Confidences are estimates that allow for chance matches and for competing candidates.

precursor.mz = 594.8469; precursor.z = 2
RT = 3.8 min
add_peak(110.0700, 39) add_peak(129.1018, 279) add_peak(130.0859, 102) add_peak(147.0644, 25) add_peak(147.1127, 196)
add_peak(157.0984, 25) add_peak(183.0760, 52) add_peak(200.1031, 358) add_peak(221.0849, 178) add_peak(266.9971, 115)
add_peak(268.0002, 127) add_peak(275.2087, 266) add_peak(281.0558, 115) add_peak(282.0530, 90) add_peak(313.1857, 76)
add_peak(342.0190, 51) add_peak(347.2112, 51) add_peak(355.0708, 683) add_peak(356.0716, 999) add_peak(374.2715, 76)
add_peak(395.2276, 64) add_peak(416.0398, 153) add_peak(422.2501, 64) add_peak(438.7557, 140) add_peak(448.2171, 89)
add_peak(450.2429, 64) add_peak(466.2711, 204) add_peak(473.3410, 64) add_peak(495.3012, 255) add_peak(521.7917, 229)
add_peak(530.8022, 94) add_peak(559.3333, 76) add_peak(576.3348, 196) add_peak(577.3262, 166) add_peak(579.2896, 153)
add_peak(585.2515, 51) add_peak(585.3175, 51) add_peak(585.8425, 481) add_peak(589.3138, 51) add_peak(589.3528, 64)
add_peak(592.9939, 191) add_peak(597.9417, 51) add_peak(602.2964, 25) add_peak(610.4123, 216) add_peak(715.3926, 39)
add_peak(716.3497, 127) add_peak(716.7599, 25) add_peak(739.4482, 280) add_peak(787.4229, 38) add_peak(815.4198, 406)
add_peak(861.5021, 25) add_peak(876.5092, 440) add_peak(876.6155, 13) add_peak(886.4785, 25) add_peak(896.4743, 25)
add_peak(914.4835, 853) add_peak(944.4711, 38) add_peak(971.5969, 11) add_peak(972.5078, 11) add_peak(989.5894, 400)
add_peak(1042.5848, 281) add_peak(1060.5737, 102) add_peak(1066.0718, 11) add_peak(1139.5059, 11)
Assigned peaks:
y1 +K	147.11
y2 +K	275.21
y3 +V	374.27
y4 +V	473.34
y5 +H	610.41
y6 +E	739.45
y7 +H	876.51
y7++	438.76
y8 +I	989.59
y8++	495.30
y9++ +Q	559.33
b2 +AQ	200.10
b3 +I	313.19
b4 +H	450.24
b5 +E	579.29
b6 +H	716.35
b7 +V	815.42
b8 +V	914.48
b9 +K	1042.58
b9++	521.79
y1-H2O	129.10
y1-NH3	130.09
y8-H2O	971.60
b2-NH3	183.08
b8-H2O	896.47
a4	422.25
a7	787.42
precursor-H2O++	585.84
imm(H)	110.07
Best match: AQIHEHVVKK, firm, 99%
Chemical formula: C53H89N17O14
Theoretical neutral mass: 1187.6775 Da
Error: +1.5 ppm
Share of listed intensity explained: 59%
Backbone bonds with an ion: 9 of 9
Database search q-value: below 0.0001
Observed mass: 1187.679 Da
Order not fixed by the main ion series: none

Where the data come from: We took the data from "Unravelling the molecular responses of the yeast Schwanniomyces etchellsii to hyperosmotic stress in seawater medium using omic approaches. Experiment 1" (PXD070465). Recorded for this sample: organism: Schwanniomyces etchellsii; strain: CECT 11406; material: yeast cells. Protein cleavage by trypsin. Mass spectrometer: TripleTOF 6600+.